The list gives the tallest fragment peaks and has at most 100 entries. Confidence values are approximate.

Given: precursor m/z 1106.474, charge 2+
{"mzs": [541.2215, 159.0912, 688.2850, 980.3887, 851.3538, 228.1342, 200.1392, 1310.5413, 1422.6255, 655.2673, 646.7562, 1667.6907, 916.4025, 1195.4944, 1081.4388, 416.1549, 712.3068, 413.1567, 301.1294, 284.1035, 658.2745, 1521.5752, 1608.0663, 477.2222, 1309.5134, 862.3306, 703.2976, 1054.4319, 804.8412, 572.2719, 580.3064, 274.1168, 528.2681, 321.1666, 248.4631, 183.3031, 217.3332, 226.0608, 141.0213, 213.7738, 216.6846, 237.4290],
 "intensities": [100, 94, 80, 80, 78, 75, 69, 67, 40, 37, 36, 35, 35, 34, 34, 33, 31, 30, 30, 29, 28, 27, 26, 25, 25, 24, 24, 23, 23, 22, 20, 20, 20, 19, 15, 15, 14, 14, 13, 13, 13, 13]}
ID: M(+15.99)AGHQFYETNNIEDWNLN
Estimated confidence: 0.99
Also possible: none in contention
Modifications: oxidation on M1
Elemental formula: C96H134N26O33S
Matched intensity: 58%
Observed mass: 2210.933 Da
Matched peaks:
413.1567  b4
541.2215  b5
688.2850  b6
851.3538  b7
980.3887  b8
1081.4388  b9
1195.4944  b10
1309.5134  b11
655.2673  b11²⁺
1422.6255  b12
228.1342  y2-H2O
477.2222  b5-CH4SO
646.7562  b11-NH3²⁺
703.2976  b12-NH3²⁺
301.1294  internal WN
416.1549  internal DWN
159.0912  Imm-W

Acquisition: Cleavage enzyme: trypsin. Fragmentation: HCD.